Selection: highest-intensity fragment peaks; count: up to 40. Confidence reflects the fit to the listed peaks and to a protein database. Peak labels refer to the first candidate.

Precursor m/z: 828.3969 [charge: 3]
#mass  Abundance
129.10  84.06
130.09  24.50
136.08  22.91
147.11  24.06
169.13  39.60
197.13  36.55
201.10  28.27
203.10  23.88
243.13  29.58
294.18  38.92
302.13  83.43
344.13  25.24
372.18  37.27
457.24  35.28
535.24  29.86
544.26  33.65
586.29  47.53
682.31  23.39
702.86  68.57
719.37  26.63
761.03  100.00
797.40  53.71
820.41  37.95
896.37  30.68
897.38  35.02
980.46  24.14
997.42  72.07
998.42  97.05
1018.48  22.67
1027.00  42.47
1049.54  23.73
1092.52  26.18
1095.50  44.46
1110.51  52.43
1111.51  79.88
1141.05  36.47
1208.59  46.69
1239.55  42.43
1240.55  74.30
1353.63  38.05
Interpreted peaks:
147.11 y1+
1018.48 y9+
797.40 y14++
1027.00 y19++
1092.52 y20++
1141.05 y21++
761.03 y21+++
203.10 b2+
129.10 y1-H2O+
130.09 y1-NH3+
Likeliest peptide: TTPMDSTGVPHVLEHTVLC(+45.99)GSQK - good, 90%
Elemental formula: C104H171N29O35S3 | Monoisotopic mass: 2482.1655 Da | Backbone bonds with an ion: 6 of 22 | Protein: Presequence protease, mitochondrial (Pitrm1, A0A0G2K6D5) | Stretches of unproven order: D5-V9, P10-E14, H15-Q22

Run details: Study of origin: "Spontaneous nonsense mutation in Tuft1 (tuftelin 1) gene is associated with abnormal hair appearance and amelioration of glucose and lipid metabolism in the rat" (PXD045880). The analysed material came from Rattus norvegicus. The study asks how a spontaneous nonsense mutation in the Tuft1 gene, found in the BXH6 recombinant inbred rat strain, affects glucose and lipid metabolism. Liver proteomes of four wild-type and four Tuft1 mutant BXH6 rats were compared by label-free DDA proteomics. Sample conditions: strain: BXH6 recombinant inbred; material: liver; genotype: Tuft1 nonsense mutant. Cleaved with trypsin. Mass spectrometer: Orbitrap Exploris 480. Fragmentation method: HCD.